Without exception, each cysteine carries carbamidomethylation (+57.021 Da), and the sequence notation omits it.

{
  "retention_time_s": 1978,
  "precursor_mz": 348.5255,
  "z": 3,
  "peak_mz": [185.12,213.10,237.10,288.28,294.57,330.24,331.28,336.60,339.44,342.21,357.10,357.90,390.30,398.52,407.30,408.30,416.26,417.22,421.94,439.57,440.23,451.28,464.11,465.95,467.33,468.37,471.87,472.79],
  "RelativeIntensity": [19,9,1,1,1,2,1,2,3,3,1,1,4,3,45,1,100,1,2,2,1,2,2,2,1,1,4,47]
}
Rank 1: VIENHYIR (0.99)
Mods: none
Intensity explained: 84%
Source protein: NH(3)-dependent NAD(+) synthetase (nadE, A6QIE0)
Location: 249-256
Organism: Staphylococcus aureus
Measured neutral mass: 1042.555 Da
Order taken from the database: N4-R8
Annotated peaks:
  185.12 a2
  213.10 b2
  342.21 b3
  407.30 y6-H2O++
  416.26 y6++
  472.79 y7++

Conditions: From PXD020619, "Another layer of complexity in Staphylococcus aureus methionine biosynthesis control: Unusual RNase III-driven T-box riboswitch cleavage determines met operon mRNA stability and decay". The material is from Staphylococcus aureus subsp. aureus str. Newman. enzyme=trypsin. Ions fragmented via CID. Low-resolution MS/MS; allow 0.5 m/z on fragment masses.